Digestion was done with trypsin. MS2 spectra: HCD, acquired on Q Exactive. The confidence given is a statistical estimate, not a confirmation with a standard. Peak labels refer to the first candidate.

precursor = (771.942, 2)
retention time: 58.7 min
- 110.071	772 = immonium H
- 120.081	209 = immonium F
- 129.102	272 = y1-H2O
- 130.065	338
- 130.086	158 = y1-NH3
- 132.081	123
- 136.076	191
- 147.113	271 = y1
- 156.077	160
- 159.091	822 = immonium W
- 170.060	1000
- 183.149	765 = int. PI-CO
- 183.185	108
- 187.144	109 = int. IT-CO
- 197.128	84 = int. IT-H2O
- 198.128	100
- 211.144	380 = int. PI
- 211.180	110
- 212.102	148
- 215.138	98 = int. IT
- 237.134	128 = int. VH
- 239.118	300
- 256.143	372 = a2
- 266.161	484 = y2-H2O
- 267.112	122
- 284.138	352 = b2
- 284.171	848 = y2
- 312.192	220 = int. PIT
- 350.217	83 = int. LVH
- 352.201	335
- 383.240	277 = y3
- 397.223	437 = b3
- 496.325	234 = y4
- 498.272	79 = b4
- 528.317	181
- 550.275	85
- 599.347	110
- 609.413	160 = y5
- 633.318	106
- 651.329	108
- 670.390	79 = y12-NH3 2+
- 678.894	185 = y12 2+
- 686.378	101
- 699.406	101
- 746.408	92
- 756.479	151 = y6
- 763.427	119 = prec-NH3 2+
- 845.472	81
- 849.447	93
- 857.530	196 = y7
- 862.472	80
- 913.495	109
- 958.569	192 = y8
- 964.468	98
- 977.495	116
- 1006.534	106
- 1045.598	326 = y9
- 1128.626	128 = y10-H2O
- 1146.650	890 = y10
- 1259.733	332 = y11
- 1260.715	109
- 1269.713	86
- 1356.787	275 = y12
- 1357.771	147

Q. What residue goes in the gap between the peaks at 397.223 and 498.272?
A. The gap amounts to 101.049; the matching residue is threonine (T) at residue mass 101.048.

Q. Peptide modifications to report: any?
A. Modifications to report: none.

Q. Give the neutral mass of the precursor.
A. Taking the proton mass 1.00728 off the m/z and then multiplying by 2 gives 1541.869 Da.

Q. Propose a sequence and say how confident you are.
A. WPITSTTFILVHK
Certainty: very high
Also possible: none found

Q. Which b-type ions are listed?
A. b2, b3 and b4.

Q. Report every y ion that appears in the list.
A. y1, y2, y3, y4, y5, y6, y7, y8, y9, y10, y11 and y12.